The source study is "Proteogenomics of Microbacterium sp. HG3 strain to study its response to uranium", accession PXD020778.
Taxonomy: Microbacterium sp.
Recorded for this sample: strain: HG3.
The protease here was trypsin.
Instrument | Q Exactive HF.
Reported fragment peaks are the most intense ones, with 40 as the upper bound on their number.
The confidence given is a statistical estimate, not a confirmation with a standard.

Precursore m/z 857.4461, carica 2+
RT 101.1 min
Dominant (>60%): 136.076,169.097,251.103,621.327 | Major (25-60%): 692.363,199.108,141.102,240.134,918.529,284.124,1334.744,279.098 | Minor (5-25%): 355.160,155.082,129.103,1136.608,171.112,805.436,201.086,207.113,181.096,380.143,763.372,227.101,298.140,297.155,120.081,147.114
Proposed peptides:
1) DYTPTFALIAPDVYK - 90%
Modifications: none
Theoretical neutral mass: 1712.8661 Da
Error: +6.7 ppm
Backbone bonds with an ion: 7 of 14
Measured neutral mass: 1712.878 Da
Ion assignments:
- 147.114: y1+
- 621.327: y5+
- 692.363: y6+
- 805.436: y7+
- 918.529: y8+
- 1334.744: y12+
- 279.098: b2+
- 380.143: b3+
- 129.103: y1-H2O+
- 251.103: a2+
- 141.102: int. AP-CO
- 169.097: int. AP
- 171.112: int. TP-CO
- 181.096: int. TP-H2O
- 199.108: int. TP
- 284.124: int. APD
- 120.081: Imm-F
- 136.076: Imm-Y